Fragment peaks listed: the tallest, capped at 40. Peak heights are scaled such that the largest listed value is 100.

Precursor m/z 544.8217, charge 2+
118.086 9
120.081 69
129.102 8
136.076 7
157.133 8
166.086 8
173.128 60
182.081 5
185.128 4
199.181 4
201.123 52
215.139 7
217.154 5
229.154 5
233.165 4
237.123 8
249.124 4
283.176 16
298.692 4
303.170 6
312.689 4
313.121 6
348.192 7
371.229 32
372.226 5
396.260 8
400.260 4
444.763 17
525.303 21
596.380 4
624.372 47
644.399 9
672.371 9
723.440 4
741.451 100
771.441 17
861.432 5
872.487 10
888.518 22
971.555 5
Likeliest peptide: SLFPGKLEVV
Reliability: confident, 99%
Formula: C52H85N11O14
Precursor error: +1.0 ppm
Share of listed intensity explained: 79%
Protein: Protein flightless-1 homolog (FLII, Q13045)
Ion assignments:
y1	118.086
y2	217.154
y6	644.399
y7	741.451
y7^2	371.229
y8	888.518
y8^2	444.763
b2	201.123
b3	348.192
b7^2	372.226
b8	872.487
b9	971.555
y7-H2O	723.440
a2	173.128
int. PGK	283.176
int. PGKL	396.260
int. PGKLE	525.303
int. PGKLEV	624.372
imm. F	120.081

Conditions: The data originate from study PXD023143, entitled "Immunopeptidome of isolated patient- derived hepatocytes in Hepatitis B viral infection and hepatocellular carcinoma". Source species: Homo sapiens. The sample: extract: HLA-I bound peptides (immunoprecipitation). No protease digestion was performed before the peptides were measured. Instrument: Orbitrap Fusion Lumos; fragmentation: HCD.